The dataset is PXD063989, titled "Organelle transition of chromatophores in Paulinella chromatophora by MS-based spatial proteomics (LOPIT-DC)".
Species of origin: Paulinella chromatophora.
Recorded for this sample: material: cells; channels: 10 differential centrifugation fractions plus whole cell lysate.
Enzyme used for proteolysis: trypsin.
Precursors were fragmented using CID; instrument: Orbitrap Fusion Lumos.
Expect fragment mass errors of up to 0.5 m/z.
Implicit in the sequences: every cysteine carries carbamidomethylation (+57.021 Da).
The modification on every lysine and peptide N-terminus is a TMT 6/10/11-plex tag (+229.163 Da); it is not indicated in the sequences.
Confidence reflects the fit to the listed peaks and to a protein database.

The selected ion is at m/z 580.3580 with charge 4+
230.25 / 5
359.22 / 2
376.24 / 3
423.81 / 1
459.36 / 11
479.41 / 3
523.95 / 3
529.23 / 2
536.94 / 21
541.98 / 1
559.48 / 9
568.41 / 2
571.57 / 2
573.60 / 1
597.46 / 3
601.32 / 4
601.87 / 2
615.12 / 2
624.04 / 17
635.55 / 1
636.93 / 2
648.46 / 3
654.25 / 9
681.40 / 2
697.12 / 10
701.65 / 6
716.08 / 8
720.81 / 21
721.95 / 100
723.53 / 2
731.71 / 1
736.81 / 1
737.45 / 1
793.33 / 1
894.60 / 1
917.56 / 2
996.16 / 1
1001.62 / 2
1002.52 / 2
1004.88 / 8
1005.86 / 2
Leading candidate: EGIAKDEAEALKK
P(correct): 99%
Competing matches: n/a
Elemental formula: C92[13C]16H184N20[15N]4O30
Share of listed intensity explained: 35%
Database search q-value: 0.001
Protein: 50S ribosomal protein L7/L12 (rpl12, B1X4C6)
Neutral mass: 2317.403 Da
Residues the ladder does not order: G2-I3, A4-K5, A10-K12
Peaks accounted for: b1 (359.22); y1 (376.24); y4^2 (459.36); b5^2 (479.41); y5^2 (523.95); b6^2 (536.94); y6^2 (559.48); y10^3 (597.46); b7^2 (601.32); y7-H2O^2 (615.12); y7^2 (624.04); b8^2 (636.93); y12^3 (654.25); y8^2 (681.40); b9^2 (701.65)